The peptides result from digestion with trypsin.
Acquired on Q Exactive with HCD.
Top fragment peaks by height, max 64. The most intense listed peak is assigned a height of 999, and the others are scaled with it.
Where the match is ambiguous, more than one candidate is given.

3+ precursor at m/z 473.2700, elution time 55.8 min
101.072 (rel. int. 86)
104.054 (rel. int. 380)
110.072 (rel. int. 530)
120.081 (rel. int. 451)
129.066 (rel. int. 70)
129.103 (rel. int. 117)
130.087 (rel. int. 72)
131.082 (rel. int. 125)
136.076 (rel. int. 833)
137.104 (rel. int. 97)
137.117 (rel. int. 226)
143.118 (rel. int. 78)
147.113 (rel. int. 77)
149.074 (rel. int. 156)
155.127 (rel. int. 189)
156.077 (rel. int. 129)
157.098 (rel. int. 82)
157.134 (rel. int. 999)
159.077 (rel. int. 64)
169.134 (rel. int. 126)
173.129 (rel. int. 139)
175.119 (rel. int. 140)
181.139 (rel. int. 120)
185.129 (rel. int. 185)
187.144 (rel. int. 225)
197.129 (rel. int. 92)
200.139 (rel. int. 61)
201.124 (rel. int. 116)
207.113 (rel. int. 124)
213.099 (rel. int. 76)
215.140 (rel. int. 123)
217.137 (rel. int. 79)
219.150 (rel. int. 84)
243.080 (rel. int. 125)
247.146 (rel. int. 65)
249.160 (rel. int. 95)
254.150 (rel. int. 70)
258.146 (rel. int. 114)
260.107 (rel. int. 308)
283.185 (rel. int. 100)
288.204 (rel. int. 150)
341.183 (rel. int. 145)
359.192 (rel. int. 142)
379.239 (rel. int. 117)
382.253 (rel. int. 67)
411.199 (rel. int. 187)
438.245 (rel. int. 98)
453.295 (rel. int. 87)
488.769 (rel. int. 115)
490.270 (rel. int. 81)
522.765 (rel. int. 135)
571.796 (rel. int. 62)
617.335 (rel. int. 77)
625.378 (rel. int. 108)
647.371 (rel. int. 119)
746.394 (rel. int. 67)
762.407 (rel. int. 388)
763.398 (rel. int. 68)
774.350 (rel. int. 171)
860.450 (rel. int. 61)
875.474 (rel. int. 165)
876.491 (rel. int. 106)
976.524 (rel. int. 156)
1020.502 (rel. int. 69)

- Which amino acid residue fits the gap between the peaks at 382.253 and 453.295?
  A difference of 71.042 is observed; it matches alanine (A), residue mass 71.037.

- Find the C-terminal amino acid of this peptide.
  The residue is lysine (K).

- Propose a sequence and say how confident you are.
  1. AISGLTIDGHAVGAK(+8.01) (prob. 99%)

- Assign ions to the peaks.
  immonium H	110.072
y1-H2O+	137.117
y1+	155.127
a2+	157.134
b2+	185.129
b3-H2O+	254.150
internal ISG	258.146
y3+	283.185
internal SGLT	359.192
y4+	382.253
y9++	438.245
y5+	453.295
y10++	488.769
y13++	617.335
y7+	647.371
y8+	762.407
y9+	875.474
y10+	976.524

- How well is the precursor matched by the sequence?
  The deviation from the calculated m/z of 473.2678 is +4.6 ppm.